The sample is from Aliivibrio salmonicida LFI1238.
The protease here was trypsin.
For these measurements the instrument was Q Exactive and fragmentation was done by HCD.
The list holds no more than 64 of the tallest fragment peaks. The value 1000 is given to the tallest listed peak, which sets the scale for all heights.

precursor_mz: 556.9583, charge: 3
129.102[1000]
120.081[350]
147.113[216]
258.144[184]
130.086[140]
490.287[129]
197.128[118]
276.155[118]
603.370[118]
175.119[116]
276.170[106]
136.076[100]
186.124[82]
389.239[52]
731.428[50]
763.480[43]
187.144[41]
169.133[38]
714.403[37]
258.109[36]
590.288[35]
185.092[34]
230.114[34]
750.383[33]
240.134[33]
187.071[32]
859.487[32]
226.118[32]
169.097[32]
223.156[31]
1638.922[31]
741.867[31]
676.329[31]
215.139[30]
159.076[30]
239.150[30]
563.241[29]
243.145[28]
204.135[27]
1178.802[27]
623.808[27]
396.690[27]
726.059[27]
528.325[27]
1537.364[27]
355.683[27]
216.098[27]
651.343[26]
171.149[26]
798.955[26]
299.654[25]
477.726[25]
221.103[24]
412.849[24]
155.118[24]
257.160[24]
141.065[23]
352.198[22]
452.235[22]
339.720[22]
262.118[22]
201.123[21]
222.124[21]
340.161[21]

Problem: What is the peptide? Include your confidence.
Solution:
1. FKGTM[+15.9949]QTQQLTIEK (99%)

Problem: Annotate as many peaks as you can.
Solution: immonium F = 120.081, y1-H2O = 129.102, y1-NH3 = 130.086, y1 = 147.113, y2-H2O = 258.144, y2 = 276.155, b2 = 276.170, y3 = 389.239, b7-H2O++ = 396.690, y4 = 490.287, b10++ = 590.288, y5 = 603.370, y6-NH3 = 714.403, y6 = 731.428, y7 = 859.487

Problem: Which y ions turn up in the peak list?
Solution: y1, y2, y3, y4, y5, y6 and y7.